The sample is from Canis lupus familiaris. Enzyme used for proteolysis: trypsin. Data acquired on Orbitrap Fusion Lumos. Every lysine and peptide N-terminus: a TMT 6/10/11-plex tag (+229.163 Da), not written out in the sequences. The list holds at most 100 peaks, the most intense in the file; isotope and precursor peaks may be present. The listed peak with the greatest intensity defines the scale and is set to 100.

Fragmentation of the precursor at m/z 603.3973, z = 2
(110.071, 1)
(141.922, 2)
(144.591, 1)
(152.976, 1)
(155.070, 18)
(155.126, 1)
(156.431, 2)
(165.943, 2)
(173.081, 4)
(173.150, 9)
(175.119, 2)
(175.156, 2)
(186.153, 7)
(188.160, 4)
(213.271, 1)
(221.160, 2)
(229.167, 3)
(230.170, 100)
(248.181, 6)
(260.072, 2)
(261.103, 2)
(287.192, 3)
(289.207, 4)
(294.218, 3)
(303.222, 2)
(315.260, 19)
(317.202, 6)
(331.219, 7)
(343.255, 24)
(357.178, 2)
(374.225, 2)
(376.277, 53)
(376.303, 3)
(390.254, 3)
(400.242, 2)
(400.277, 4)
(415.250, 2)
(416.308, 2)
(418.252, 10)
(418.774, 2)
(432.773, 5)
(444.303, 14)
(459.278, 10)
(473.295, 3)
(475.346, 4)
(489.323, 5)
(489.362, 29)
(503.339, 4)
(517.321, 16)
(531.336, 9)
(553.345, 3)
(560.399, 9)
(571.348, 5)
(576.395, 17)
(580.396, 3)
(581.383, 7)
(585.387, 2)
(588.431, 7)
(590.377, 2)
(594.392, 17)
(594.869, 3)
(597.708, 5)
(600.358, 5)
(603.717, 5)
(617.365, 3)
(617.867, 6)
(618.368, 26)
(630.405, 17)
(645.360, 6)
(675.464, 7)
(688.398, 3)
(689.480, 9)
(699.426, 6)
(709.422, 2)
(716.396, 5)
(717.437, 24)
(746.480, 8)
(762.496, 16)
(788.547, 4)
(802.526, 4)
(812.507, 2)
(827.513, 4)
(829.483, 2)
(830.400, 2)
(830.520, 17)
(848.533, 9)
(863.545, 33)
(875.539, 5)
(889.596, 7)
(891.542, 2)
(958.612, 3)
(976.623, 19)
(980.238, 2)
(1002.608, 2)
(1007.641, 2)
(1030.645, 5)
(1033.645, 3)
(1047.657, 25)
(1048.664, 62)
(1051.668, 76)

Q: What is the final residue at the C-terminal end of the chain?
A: K (lysine).

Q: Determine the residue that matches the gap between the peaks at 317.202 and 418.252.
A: The peaks are 101.050 apart, matching threonine (T) with residue mass 101.048.

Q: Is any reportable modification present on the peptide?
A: None.

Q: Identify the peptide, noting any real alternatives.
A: STVISLK
Conf.: strong, 90%
Other contenders: STVLSLK [very weak, 5%]

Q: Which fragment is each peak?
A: y1 at 376.277; y2 at 489.362; y3 at 576.395; y4 at 689.480; y5 at 788.547; y6 at 889.596; b1 at 317.202; b2 at 418.252; b3 at 517.321; b4 at 630.405; b5 at 717.437; b6 at 830.520; b2-18 at 400.242; b5-18 at 699.426; b6-18 at 812.507; a1 at 289.207; a2 at 390.254; a3 at 489.323; a6 at 802.526; parent-18^2 at 594.392; cleaved tag at 230.170